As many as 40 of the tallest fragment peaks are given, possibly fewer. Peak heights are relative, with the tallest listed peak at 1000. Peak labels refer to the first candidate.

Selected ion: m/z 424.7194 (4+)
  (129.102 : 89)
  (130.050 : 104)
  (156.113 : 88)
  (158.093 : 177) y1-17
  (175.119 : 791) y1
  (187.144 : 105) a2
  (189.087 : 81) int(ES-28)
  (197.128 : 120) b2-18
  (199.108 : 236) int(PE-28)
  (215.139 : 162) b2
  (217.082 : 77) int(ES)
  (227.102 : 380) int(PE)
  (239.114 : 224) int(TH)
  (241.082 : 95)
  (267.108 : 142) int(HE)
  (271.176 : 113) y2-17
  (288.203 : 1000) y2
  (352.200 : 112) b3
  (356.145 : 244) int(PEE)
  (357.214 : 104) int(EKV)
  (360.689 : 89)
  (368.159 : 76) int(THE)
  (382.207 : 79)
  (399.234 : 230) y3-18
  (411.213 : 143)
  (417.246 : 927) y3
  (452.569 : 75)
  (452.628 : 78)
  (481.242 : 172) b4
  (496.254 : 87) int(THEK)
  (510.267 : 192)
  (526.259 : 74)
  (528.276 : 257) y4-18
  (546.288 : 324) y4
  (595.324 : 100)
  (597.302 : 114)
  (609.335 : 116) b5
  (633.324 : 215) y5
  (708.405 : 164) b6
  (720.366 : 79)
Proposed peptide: ITHEKVPEESEELR (99%)
Formula: C72H118N20O27
Monoisotopic mass: 1694.8475 Da
Observed mass: 1694.848 Da

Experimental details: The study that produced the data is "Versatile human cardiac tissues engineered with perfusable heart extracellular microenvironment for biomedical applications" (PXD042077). The sample derives from Sus scrofa domesticus. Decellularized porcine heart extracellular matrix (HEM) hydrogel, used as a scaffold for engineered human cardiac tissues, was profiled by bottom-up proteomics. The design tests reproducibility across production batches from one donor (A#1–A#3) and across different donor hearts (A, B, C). Experimental condition: material: decellularized heart extracellular matrix hydrogel. Proteins were proteolysed with trypsin. How were the spectra acquired? On Q Exactive HF, using HCD.